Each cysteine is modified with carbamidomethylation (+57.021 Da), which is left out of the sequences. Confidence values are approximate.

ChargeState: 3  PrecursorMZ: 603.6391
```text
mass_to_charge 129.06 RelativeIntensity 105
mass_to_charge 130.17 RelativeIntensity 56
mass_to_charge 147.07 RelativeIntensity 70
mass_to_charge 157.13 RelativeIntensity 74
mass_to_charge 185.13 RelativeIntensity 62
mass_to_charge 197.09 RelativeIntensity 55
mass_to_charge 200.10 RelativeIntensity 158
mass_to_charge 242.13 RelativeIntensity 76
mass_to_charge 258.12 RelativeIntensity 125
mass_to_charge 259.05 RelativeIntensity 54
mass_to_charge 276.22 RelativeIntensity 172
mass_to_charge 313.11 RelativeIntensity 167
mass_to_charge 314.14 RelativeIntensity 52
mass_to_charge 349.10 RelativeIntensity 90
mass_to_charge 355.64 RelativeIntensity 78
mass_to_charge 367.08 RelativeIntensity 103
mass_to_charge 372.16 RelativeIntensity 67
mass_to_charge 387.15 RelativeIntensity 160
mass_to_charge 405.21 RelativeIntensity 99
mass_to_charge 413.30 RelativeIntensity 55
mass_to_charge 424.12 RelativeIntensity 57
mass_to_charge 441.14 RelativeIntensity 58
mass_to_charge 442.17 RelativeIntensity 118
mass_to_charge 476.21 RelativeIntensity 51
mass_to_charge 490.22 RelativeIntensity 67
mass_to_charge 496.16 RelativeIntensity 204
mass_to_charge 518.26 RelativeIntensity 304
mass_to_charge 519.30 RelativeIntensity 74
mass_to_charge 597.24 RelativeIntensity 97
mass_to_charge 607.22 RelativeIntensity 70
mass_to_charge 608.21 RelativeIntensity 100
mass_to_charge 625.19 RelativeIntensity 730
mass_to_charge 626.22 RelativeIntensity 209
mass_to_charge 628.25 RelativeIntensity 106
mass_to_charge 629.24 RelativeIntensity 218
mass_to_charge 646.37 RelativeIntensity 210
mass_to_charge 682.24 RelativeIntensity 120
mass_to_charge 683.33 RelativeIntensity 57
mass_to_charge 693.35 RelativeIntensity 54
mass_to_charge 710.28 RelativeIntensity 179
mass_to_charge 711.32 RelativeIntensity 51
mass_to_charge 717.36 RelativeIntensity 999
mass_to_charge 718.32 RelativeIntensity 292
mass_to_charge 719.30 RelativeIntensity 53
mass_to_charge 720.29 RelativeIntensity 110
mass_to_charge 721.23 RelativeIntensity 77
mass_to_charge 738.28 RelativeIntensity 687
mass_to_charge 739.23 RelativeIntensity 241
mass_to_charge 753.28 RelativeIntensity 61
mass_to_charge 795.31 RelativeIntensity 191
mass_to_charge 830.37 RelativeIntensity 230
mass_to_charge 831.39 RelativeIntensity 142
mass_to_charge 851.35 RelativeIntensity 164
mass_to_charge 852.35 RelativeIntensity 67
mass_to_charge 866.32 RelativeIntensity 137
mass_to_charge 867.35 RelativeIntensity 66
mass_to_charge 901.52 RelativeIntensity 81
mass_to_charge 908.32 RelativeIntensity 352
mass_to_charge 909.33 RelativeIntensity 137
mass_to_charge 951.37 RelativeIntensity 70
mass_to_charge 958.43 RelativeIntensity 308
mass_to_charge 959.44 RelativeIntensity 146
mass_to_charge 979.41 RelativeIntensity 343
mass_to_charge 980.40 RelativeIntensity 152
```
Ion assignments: y1-18 = 129.06, y1 = 147.07, y2-18 = 258.12, y2 = 276.22, b5(2+) = 313.11, b3-18 = 349.10, b3 = 367.08, y3-18 = 387.15, y3 = 405.21, y8-18(2+) = 442.17, b9(2+) = 490.22, b4 = 496.16, y4 = 518.26, y4 iso1 = 519.30, a5 = 597.24, b5-18 = 607.22, b5-17 = 608.21, b5 = 625.19, b5 iso1 = 626.22, y5-18 = 628.25, y5-17 = 629.24, y5 or b12(2+) = 646.37, a6 = 710.28, y6 = 717.36, y6 iso1 = 718.32, b6-18 = 720.29, b6 = 738.28, b6 iso1 = 739.23, y7 = 830.37, y7 iso1 = 831.39, b7 = 851.35, b7 iso1 = 852.35, y8 = 901.52, b8 = 908.32, b8 iso1 = 909.33, y9 = 958.43, y9 iso1 = 959.44, b9 = 979.41, b9 iso1 = 980.40
Call: NDHEEILGAIAQLEEK
ID confidence: 0.99
Mass error: +0.1 ppm | Matched intensity: 81% | Bonds covered: 12 of 15 | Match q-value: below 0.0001 | Protein: PAP fibrillin (Tery_4591, Q10W07) | Neutral mass: 1807.895 Da

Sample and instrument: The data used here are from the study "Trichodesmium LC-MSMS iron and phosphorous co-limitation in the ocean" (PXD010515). Taxon: Trichodesmium erythraeum IMS101. Conditions of this sample: strain: IMS101. Digestion: trypsin. MS used: Orbitrap Fusion. Fragments were measured at unit resolution, so match them within 0.5 m/z.